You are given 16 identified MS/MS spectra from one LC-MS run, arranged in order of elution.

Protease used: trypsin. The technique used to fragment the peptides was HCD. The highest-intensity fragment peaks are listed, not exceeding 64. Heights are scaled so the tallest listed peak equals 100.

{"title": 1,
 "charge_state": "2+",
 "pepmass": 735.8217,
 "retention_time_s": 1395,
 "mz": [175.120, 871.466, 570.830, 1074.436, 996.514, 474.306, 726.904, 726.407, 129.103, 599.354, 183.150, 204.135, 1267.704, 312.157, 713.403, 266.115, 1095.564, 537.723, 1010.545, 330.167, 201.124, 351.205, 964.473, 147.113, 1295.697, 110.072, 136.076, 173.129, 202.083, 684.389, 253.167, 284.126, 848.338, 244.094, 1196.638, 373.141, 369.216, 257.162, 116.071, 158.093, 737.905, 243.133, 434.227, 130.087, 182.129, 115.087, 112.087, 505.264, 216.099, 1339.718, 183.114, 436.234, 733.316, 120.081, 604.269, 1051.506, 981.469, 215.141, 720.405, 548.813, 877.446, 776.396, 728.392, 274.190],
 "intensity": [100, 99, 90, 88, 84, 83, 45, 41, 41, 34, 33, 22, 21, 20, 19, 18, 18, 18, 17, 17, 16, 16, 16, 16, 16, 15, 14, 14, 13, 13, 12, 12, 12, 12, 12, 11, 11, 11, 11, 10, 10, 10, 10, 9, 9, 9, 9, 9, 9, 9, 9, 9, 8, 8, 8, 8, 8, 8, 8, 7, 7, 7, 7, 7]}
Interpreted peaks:
112.087  imm. R-NH3
158.093  y1-NH3
175.120  y1
266.115  b3-H2O
284.126  b3
537.723  y10++
604.269  y6
733.316  y7
848.338  y8
1074.436  y10
Top candidate: EGPIPEDEGGEGER, probability 90%
Bond coverage: 6 of 13
Observed mass: 1469.629 Da
Order not shown by the fragments: E1-P3, P5-E6, G9-E13

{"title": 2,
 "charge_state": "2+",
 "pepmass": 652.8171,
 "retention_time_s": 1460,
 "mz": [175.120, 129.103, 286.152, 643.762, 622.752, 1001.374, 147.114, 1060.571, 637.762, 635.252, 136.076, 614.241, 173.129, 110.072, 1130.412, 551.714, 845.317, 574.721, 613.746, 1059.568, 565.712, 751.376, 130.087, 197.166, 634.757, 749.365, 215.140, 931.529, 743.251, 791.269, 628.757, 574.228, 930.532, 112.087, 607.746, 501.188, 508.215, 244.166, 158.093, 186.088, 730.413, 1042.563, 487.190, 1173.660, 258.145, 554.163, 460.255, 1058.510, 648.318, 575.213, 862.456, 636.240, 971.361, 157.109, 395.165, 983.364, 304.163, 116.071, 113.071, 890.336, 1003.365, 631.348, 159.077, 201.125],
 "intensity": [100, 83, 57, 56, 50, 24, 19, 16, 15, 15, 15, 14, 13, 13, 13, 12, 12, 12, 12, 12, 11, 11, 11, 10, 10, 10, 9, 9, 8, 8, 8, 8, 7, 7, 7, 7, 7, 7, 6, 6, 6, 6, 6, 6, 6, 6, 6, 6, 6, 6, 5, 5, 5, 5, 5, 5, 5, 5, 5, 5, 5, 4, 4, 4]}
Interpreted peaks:
112.087  imm. R-NH3
157.109  y1-H2O
158.093  a2
175.120  y1
186.088  b2
460.255  y4
648.318  y6
749.365  y7
862.456  y8
Top candidate: GQEQLTGMPSTR, probability 99%
Bond coverage: 6 of 11
Observed mass: 1303.620 Da
Order not shown by the fragments: G1-Q2, E3-Q4, G7-M8, P9-T11

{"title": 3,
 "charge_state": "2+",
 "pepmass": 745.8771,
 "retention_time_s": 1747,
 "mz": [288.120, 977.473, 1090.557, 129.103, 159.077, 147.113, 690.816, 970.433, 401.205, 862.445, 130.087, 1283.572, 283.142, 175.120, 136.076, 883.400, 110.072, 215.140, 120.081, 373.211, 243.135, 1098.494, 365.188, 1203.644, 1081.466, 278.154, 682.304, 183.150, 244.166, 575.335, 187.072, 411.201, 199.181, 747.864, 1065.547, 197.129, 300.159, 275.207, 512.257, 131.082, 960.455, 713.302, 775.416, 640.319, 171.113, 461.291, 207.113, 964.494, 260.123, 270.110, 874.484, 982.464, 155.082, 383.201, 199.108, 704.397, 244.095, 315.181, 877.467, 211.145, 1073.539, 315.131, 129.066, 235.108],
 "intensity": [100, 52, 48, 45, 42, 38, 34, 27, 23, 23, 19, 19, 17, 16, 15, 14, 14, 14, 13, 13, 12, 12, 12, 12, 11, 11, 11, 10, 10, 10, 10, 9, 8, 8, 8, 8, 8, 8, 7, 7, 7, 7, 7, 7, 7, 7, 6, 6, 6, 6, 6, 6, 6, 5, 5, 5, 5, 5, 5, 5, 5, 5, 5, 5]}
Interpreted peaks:
129.103  y1-H2O
130.087  y1-NH3
131.082  a2
147.113  y1
159.077  b2
187.072  internal GE
215.140  internal EI-CO
243.135  internal EI
244.095  internal EN
260.123  a3
270.110  b3-H2O
275.207  y2
288.120  b3
300.159  internal GEI
315.131  internal AEN
315.181  internal WK
373.211  a4
401.205  b4
461.291  y3
575.335  y4
775.416  y6
862.445  y7
960.455  y8-NH3
977.473  y8
1073.539  y9-NH3
1090.557  y9
1203.644  y10
Top candidate: TGEIIDSAENWKK, probability 99%
Bond coverage: 10 of 12
Observed mass: 1489.740 Da
Order not shown by the fragments: T1-G2, A8-E9

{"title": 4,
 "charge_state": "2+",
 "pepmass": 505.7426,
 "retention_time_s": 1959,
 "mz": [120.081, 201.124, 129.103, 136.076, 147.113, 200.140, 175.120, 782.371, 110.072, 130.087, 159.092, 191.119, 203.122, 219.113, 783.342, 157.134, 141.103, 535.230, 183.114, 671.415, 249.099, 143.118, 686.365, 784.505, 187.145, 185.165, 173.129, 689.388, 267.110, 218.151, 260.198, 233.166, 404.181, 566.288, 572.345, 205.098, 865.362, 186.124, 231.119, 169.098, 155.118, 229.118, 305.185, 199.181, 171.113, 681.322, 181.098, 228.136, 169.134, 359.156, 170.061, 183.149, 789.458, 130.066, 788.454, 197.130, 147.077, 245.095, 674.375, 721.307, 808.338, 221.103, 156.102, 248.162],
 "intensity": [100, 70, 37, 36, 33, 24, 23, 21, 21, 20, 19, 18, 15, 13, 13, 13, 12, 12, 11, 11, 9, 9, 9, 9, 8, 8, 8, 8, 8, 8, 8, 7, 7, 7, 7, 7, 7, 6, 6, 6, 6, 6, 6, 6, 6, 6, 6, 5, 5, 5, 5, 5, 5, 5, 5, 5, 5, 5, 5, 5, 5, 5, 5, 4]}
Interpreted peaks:
120.081  imm. F
129.103  y1-H2O
130.087  y1-NH3
147.113  y1
201.124  a2
229.118  b2
248.162  y2
305.185  y3
566.288  y5
681.322  y6
782.371  y7
Top candidate: DITDNFGTK, probability 99%
Bond coverage: 6 of 8
Observed mass: 1009.471 Da
Order not shown by the fragments: D1-I2, N5-F6

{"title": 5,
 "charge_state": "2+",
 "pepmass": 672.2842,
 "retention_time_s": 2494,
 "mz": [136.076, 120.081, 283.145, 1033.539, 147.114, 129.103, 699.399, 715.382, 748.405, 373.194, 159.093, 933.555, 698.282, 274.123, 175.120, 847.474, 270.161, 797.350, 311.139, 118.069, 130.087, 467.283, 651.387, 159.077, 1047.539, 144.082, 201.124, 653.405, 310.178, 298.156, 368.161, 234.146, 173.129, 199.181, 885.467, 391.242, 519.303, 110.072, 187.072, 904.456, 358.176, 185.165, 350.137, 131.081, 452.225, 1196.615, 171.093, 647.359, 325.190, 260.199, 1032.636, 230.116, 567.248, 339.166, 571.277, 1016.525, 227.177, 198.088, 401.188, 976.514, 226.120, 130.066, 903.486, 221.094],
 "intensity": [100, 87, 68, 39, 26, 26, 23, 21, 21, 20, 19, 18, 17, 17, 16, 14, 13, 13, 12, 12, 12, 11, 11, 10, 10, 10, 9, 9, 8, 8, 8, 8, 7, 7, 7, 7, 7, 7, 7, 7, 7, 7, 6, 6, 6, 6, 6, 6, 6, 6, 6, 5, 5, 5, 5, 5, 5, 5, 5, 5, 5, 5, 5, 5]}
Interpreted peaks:
129.103  y1-H2O
130.087  y1-NH3
131.081  a2
147.114  y1
159.077  b2
159.093  imm. W
234.146  y2
452.225  y4
567.248  y5
698.282  y6
797.350  y7
Top candidate: ASSDWVMDSMSK, probability 90%
Bond coverage: 7 of 11
Observed mass: 1342.554 Da
Order not shown by the fragments: A1-S2, S3-W5, S9-M10
Another precursor seems to contribute: FYGEVTQQMLK, charge 2, m/z 672.34; its peaks: y2 260.199, b2 311.139, b3 368.161, y3 391.242, y5 647.359, y6 748.405, y7 847.474, y8 976.514, y9 1033.539

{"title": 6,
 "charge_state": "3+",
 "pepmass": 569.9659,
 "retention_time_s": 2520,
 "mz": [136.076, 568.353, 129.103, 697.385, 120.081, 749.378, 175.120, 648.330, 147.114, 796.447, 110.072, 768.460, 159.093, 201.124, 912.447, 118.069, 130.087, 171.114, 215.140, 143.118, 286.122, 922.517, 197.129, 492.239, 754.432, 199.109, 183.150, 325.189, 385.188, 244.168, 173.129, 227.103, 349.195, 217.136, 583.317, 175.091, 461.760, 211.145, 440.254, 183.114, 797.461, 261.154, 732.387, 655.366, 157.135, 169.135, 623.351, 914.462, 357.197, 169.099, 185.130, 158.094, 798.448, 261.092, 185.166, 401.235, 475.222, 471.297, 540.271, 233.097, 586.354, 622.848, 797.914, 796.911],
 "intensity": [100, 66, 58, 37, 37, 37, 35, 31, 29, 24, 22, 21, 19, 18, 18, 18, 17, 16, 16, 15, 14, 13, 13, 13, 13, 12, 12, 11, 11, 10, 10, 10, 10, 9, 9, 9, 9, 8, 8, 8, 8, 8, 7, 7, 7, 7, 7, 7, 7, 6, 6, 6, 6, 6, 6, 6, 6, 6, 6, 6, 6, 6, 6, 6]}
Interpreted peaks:
136.076  imm. Y
158.094  y1-NH3
159.093  imm. W
175.120  y1
201.124  b3++
217.136  a2
349.195  b6++
401.235  b3
475.222  y3-NH3
492.239  y3
648.330  y5
697.385  b6
732.387  y12++
749.378  y6
768.460  a7
796.447  b7
797.914  y13++
912.447  y7
Top candidate: IMRPAQVYTGVWMR, probability 99%
Bond coverage: 9 of 13
Observed mass: 1706.876 Da
Order not shown by the fragments: P4-Q6, G10-V11, W12-M13

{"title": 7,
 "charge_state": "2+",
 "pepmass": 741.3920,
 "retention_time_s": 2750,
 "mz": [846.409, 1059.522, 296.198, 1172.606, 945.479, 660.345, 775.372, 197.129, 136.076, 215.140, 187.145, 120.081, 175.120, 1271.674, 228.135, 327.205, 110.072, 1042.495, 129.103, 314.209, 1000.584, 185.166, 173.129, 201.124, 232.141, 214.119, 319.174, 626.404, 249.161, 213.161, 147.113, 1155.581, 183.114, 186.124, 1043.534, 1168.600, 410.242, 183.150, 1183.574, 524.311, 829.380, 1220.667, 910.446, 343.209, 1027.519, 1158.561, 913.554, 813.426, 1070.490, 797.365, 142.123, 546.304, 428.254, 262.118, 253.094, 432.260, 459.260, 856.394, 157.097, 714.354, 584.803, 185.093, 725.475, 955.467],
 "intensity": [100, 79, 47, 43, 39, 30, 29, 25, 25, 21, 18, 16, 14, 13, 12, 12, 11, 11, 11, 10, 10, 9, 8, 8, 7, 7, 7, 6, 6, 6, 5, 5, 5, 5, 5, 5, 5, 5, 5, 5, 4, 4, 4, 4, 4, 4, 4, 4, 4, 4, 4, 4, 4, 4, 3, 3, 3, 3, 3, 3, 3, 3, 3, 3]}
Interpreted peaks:
120.081  imm. F
136.076  imm. Y
175.120  y1
262.118  b2
343.209  y3
626.404  y6
725.475  y7
856.394  b8
913.554  y9
1000.584  y10
1220.667  y12
Top candidate: FNGYSSTVGILPAR, probability 90%
Bond coverage: 7 of 13
Observed mass: 1480.769 Da
Order not shown by the fragments: F1-N2, G3-Y4, S6-T7, G9-L11, P12-A13

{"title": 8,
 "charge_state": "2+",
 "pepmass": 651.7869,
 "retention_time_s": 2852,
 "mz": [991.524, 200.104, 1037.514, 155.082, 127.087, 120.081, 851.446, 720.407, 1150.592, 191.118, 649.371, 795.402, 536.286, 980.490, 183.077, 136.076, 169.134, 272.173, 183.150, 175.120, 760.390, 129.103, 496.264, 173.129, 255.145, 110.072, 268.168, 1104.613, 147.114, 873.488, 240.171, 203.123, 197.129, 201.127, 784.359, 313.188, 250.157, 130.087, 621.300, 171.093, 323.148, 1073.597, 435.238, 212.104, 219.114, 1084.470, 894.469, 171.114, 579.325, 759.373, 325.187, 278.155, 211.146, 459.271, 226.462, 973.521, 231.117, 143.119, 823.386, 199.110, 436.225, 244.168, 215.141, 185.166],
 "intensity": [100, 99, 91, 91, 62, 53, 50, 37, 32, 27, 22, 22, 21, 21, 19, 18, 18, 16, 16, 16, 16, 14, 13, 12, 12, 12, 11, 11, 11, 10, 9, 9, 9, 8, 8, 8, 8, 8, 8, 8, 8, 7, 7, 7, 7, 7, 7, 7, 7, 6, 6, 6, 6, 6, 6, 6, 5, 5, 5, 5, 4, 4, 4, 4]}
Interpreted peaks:
120.081  imm. F
129.103  y1-H2O
130.087  y1-NH3
136.076  imm. Y
147.114  y1
191.118  a2
219.114  b2
278.155  y2
621.300  y5
784.359  y6
1084.470  y9
Top candidate: AFDNAYDDLMK, probability 90%
Bond coverage: 5 of 10
Observed mass: 1301.559 Da
Order not shown by the fragments: A1-F2, D3-A5, D7-L9

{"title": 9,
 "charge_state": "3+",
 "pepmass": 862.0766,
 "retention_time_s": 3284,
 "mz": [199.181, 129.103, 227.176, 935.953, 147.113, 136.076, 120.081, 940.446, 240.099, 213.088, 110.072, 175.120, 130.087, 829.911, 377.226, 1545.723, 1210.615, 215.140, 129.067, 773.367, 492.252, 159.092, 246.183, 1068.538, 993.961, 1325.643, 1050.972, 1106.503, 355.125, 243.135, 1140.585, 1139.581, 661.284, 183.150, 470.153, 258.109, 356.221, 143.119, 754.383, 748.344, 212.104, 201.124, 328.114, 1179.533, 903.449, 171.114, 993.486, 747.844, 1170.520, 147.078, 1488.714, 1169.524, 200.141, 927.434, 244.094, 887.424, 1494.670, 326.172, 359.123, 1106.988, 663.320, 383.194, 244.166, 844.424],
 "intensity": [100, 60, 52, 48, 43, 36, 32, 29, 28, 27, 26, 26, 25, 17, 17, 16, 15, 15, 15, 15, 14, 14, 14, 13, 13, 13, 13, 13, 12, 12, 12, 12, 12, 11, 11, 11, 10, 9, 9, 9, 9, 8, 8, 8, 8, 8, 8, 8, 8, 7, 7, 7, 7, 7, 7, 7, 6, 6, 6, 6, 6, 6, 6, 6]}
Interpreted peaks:
129.103  y1-H2O
130.087  y1-NH3
136.076  imm. Y
143.119  internal LG-CO
147.113  y1
171.114  internal LG
199.181  a2
200.141  internal AK
213.088  internal DP
215.140  internal LE-CO
227.176  b2
240.099  internal EQ-H2O
243.135  internal LE
244.094  internal QD
246.183  y2
258.109  internal EQ
326.172  internal PDL
328.114  internal DDP
356.221  b3
359.123  internal QDD
377.226  y3
383.194  internal PDLG
492.252  y4
661.284  internal PDLGYD
663.320  y12++
754.383  y6
773.367  y14++
829.911  y15++
887.424  y16++
927.434  y17-NH3++
935.953  y17++
940.446  y8
1050.972  y19++
1068.538  y9
1106.503  y20-NH3++
1139.581  y10
1140.585  y10 13C
1170.520  y21-H2O++
1179.533  y21++
1210.615  y11
1325.643  y12
1488.714  y13
1545.723  y14
Top candidate: LLEQDDPDLGYDAAKGEYVDMVK, probability 99%
Bond coverage: 18 of 22
Observed mass: 2583.208 Da
Order not shown by the fragments: G16-E17, Y18-V19

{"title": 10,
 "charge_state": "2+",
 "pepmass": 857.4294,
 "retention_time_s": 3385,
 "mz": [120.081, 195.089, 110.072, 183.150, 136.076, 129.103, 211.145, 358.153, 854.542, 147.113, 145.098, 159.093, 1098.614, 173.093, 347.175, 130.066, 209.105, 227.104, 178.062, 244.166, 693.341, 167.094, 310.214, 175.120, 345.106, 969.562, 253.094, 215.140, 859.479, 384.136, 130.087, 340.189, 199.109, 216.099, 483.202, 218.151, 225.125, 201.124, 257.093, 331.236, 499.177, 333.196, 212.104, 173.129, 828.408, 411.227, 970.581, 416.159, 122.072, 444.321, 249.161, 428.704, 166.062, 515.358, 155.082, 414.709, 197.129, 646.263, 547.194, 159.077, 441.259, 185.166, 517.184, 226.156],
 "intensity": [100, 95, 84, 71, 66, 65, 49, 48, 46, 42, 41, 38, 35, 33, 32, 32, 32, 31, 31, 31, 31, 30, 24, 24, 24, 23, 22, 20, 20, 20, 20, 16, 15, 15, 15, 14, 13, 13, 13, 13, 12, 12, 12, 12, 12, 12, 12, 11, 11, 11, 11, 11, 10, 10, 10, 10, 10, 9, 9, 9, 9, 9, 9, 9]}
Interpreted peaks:
129.103  y1-H2O
130.087  y1-NH3
145.098  a2
147.113  y1
155.082  b2-H2O
173.093  b2
201.124  y2-NH3
212.104  b3-H2O
218.151  y2
331.236  y3
340.189  internal PEL
345.106  internal GGDD
411.227  internal PELA
444.321  y4
499.177  b6-H2O
515.358  y5
854.542  y8
969.562  y9
1098.614  y10
Top candidate: TAGGDDVEDPELALLAK, probability 99%
Bond coverage: 9 of 16
Observed mass: 1712.844 Da
Order not shown by the fragments: T1-A2, G3-V7, P10-L12

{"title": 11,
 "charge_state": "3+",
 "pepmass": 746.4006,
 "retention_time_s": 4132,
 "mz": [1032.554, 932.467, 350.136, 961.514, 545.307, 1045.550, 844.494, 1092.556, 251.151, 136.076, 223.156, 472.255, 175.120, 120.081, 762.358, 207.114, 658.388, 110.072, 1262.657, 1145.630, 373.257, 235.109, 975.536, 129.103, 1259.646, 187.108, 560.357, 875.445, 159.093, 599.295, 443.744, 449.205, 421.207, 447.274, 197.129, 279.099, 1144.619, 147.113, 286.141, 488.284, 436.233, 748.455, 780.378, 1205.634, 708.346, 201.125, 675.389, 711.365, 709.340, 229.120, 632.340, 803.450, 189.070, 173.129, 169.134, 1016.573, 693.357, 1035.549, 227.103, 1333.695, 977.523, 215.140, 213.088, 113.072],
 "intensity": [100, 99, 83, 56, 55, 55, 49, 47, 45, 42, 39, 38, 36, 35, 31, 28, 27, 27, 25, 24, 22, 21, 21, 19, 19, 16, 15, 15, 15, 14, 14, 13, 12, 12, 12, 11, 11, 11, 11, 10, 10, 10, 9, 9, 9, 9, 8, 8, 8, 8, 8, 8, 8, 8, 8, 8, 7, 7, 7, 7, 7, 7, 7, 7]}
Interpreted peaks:
110.072  imm. H
169.134  internal PV-CO
173.129  internal SI-CO
175.120  y1
187.108  internal VS
189.070  internal GM
197.129  internal PV
201.125  internal SI
223.156  a2
229.120  internal ID
251.151  b2
286.141  internal IGD
373.257  y3
443.744  b8-H2O++
447.274  b4
472.255  b9-H2O++
488.284  y4
545.307  y5
560.357  b5
658.388  y6
675.389  b6
803.450  b7
844.494  y8
875.445  b17++
961.514  b9
975.536  y9
1032.554  y10
1092.556  b10
1145.630  y11
1205.634  b11
1259.646  y12-NH3
1262.657  b12
1333.695  y13
Top candidate: HIPVIDQTGMIGMVSIGDVVR, probability 99%
Bond coverage: 16 of 20
Observed mass: 2236.180 Da
Order not shown by the fragments: H1-I2, P3-V4, V14-S15

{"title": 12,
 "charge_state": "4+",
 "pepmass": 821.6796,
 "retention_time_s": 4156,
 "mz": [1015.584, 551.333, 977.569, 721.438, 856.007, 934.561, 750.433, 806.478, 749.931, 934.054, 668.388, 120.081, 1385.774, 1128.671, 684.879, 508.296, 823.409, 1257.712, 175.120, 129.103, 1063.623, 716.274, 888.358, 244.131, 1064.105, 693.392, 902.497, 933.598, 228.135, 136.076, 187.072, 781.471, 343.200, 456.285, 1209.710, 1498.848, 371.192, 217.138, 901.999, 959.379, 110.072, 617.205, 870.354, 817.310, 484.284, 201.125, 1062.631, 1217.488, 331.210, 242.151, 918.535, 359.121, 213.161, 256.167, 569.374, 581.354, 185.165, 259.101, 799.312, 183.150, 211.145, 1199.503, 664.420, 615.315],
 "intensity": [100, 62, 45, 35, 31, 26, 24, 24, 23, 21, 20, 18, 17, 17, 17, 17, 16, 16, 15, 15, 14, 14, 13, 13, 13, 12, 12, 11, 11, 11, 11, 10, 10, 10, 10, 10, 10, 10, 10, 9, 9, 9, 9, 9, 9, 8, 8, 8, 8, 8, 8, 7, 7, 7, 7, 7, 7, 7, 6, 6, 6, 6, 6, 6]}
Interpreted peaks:
110.072  imm. H
175.120  y1
183.150  internal LP-CO
185.165  internal VL-CO
187.072  b2
201.125  internal VT
211.145  internal LP
213.161  internal VL
228.135  internal NI
242.151  internal LQ
244.131  internal TAA
256.167  internal GVV
331.210  y3
343.200  internal VTAA
359.121  b4
371.192  internal LQE
508.296  y9++
581.354  y5
617.205  b6
668.388  y6
684.879  y12-NH3++
693.392  y12++
716.274  b7
749.931  y13++
750.433  y13++ 13C
781.471  y7
799.312  b8-H2O
806.478  y14++
856.007  y15++
870.354  b9-H2O
888.358  b9
918.535  y8
934.054  y17++
934.561  y17++ 13C
977.569  y18++
1015.584  y9
1128.671  y10
1217.488  b13
1257.712  y11
1385.774  y12
1498.848  y13
Top candidate: ADGDEEVTAAGSNISGVVLLQELPHLSHLGVR, probability 99%
Bond coverage: 21 of 31
Observed mass: 3282.689 Da
Order not shown by the fragments: A1-D2, G3-D4, T8-A9, A10-N13, G16-V17, H28-L29, G30-V31

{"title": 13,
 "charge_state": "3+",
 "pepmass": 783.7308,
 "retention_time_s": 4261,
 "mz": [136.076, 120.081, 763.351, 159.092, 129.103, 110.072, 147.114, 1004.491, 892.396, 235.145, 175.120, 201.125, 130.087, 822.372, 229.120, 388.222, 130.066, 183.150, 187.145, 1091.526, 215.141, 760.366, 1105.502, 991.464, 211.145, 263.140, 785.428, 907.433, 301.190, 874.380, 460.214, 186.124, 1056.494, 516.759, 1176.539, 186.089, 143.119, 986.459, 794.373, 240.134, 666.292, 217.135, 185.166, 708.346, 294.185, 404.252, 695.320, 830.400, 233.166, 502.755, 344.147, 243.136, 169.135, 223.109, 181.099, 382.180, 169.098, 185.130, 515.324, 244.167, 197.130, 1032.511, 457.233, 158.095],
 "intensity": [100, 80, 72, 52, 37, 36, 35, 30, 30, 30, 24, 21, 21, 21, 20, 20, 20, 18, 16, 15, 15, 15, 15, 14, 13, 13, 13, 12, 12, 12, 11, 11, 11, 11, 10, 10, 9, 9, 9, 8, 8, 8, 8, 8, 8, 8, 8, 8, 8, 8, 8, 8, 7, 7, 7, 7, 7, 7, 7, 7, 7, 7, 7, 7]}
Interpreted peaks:
110.072  imm. H
120.081  imm. F
136.076  imm. Y
158.095  y1-NH3
159.092  imm. W
175.120  y1
382.180  internal FSF
460.214  b7++
502.755  y8++
516.759  b8++
760.366  y6
794.373  a6
822.372  b6
907.433  y7
1004.491  y8
1032.511  b8
1091.526  y9
Top candidate: WDHFHVPLLLSPFSFSTYR, probability 90%
Bond coverage: 8 of 18
Observed mass: 2348.171 Da
Order not shown by the fragments: W1-V6, S14-Y18

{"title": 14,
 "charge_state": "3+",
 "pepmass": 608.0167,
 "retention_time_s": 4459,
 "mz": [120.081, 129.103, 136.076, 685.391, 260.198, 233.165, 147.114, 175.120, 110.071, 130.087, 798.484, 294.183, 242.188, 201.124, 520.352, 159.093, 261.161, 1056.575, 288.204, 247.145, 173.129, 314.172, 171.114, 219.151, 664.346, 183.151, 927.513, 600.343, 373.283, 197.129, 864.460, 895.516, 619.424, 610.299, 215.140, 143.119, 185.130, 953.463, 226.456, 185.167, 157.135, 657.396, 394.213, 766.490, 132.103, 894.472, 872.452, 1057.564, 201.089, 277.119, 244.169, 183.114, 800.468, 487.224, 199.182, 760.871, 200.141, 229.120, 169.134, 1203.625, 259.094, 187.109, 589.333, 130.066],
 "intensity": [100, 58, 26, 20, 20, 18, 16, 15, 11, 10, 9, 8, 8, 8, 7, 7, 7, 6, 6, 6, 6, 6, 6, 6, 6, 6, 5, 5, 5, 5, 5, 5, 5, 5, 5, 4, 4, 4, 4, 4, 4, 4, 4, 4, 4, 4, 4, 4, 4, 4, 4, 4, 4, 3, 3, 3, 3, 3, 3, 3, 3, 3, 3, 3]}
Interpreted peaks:
120.081  imm. F
132.103  y1
242.188  b2
260.198  y2
314.172  internal AIE
373.283  y3
394.213  internal FVF
520.352  y4
619.424  y5
657.396  a7
685.391  b7
766.490  y6
798.484  b8
927.513  b9
1056.575  b10
1203.625  b11
Top candidate: KIGEVSAIEEFVFLKL, probability 99%
Bond coverage: 10 of 15
Observed mass: 1821.028 Da
Order not shown by the fragments: K1-I2, G3-A7

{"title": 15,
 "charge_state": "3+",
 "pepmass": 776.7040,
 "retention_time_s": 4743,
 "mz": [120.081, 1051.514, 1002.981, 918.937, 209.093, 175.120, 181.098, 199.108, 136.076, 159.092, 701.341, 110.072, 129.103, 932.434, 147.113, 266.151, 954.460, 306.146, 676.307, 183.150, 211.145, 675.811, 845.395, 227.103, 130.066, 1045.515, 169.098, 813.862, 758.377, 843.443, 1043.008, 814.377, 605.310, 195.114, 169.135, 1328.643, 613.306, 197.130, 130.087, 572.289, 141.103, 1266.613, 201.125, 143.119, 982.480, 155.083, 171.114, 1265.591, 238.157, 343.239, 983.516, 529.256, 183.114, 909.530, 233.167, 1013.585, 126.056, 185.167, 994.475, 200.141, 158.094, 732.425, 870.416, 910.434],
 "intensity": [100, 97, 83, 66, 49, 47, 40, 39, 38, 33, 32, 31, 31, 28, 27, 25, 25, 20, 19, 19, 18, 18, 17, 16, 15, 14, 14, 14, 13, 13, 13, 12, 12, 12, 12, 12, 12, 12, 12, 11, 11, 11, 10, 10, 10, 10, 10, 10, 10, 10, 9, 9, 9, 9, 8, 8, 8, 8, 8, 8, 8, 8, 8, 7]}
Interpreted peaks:
120.081  imm. F
136.076  imm. Y
141.103  internal PA-CO
158.094  y1-NH3
159.092  imm. W
169.098  internal PA
175.120  y1
195.114  internal PP
199.108  a2
209.093  b2-H2O
227.103  b2
266.151  internal PPA
306.146  b3-H2O
572.289  y4
701.341  y18+++
845.395  y6
870.416  y14++
910.434  y15-NH3++
918.937  y15++
954.460  y16++
994.475  b9-H2O
1002.981  y17++
1043.008  y18-NH3++
1051.514  y18++
Top candidate: EPPPAPFFEAGELTSWSFYR, probability 90%
Bond coverage: 8 of 19
Observed mass: 2327.090 Da
Order not shown by the fragments: E1-P2, F7-T14, S15-W16, S17-Y19

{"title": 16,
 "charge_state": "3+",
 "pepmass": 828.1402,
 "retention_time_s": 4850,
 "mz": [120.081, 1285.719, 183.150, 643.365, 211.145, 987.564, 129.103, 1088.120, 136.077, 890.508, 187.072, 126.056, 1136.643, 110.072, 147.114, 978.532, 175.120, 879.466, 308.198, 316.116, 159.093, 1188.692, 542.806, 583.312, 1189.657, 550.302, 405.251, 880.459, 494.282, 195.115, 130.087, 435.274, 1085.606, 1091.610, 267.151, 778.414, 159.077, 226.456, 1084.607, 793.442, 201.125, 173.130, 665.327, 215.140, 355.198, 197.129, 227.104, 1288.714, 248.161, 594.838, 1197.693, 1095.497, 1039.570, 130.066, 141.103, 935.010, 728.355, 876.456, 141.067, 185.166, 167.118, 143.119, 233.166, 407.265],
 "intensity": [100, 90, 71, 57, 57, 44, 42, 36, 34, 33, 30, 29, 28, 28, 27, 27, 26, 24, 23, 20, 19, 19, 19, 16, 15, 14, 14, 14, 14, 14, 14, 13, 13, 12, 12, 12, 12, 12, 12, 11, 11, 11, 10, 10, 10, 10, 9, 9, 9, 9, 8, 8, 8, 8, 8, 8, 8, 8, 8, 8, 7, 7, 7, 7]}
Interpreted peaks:
120.081  imm. F
167.118  internal PP-CO
173.130  internal VT-CO
175.120  y1
183.150  a2
195.115  internal PP
197.129  internal TL-H2O
201.125  internal VT
211.145  b2
215.140  internal TL
227.104  internal PE
308.198  b3
355.198  internal PEK
405.251  b4
407.265  internal PPIV
435.274  y3
550.302  y4
583.312  internal PEKLD
594.838  y10++
643.365  y11++
665.327  y5
778.414  y6
879.466  y7
978.532  y8
1088.120  y19++
1091.610  y9
1136.643  y20++
1197.693  b11
1285.719  y11
Top candidate: LPPPPLPEKLDPPIVTLDDLFR, probability 98%
Bond coverage: 13 of 21
Observed mass: 2481.399 Da
Order not shown by the fragments: L1-P2, P5-D11, L20-F21